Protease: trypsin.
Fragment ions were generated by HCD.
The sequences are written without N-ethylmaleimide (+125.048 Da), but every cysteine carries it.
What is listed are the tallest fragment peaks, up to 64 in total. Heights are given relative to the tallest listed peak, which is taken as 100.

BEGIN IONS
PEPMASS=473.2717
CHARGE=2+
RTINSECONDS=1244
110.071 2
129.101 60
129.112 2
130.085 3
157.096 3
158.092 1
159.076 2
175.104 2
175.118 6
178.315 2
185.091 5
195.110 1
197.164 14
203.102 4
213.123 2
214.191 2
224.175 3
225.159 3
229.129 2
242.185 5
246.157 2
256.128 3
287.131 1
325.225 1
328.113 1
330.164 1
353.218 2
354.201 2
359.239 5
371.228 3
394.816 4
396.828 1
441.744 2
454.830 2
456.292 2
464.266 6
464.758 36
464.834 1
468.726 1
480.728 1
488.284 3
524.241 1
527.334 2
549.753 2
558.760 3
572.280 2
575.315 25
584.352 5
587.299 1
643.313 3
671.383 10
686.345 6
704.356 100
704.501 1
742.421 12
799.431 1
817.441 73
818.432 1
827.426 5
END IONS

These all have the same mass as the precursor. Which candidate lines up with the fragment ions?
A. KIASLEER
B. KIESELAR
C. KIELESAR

Answer: B
For the b and y ions, the match counts are 4 for A, 10 for B and 7 for C.

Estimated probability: 99%
Peak annotations: R immonium at 129.112 | y1-NH3 at 158.092 | y1 at 175.118 | a2 at 214.191 | b2-H2O at 224.175 | b2-NH3 at 225.159 | y2-NH3 at 229.129 | b2 at 242.185 | y2 at 246.157 | int. IES at 330.164 | b3-H2O at 353.218 | b3-NH3 at 354.201 | y3 at 359.239 | b3 at 371.228 | parent-H2O 2+ at 464.266 | parent-NH3 2+ at 464.758 | y4 at 488.284 | y5 at 575.315 | b5 at 587.299 | y6-H2O at 686.345 | y6 at 704.356 | y7-H2O at 799.431 | y7 at 817.441
Another precursor seems to contribute: TTASGAAPIR, 2+, precursor 472.76. Ions: b2 at 203.102 | y4 at 456.292 | y6 at 584.352 | y7 at 671.383 | y8 at 742.421